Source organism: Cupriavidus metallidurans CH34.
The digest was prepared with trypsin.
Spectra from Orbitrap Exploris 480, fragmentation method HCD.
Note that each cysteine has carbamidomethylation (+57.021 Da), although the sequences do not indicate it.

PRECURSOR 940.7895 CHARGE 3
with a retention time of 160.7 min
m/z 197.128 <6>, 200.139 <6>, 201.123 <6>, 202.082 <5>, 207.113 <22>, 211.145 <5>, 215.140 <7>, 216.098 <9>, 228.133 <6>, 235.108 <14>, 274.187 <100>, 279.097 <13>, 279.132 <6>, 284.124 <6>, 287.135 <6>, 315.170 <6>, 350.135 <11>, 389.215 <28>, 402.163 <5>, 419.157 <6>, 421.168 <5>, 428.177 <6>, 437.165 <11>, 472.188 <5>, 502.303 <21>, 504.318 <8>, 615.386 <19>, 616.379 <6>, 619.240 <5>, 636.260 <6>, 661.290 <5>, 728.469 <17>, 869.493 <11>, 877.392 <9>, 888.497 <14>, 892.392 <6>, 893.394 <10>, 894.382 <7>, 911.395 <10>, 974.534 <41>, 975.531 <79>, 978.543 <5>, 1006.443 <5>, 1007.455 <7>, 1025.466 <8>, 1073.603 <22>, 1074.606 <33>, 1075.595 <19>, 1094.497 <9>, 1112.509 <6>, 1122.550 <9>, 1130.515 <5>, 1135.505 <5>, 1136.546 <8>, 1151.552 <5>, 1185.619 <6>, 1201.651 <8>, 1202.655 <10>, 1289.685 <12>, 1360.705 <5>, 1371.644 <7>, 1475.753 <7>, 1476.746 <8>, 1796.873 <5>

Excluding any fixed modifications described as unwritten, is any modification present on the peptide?
No modification to report.

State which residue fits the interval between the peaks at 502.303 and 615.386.
The gap amounts to 113.083; the matching residue is leucine or isoleucine (L/I) at residue mass 113.084.

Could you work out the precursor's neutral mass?
2819.347 Da, found by subtracting 1.00728 from the m/z and multiplying the difference by 3.

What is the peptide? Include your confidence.
SFNSAEQFLSAYDASQVSCLILDVR (prob. 99%)

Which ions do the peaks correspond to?
274.19: y2; 975.53: y8; 1074.61: y9; 389.22: y3; 207.11: a2; 502.30: y4; 615.39: y5; 728.47: y6; 888.50: y7; 235.11: b2; 279.10: int YD; 1289.69: y11; 350.14: int AYD; 437.17: int SAYD; 911.40: b8; 1202.66: y10; 893.39: b8-H2O; 216.10: int SQ; 1094.50: b10-NH3; 1476.75: y13 M+1; 1475.75: y13; 1007.46: b9-NH3; 419.16: b4-NH3; 1185.62: y10-NH3; 201.12: int LS; 228.13: int QV; 287.14: int ASQ; 200.14: int QV-CO; 636.26: b6; 202.08: int NS; 1360.71: y12; 402.16: int NSAE; 1796.87: y16; 619.24: b6-NH3

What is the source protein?
Two component transcriptional regulator, LuxR family (Rmet_1194, Q1LP46), residues 41 to 65.

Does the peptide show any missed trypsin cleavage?
Missed cleavages: none.

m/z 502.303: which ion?
The peak at m/z 502.303 is the ion y4, which here means the last 4 residues (LDVR), charge 1+.

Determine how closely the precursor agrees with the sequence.
Calculated m/z: 940.7885; error: +1.1 ppm.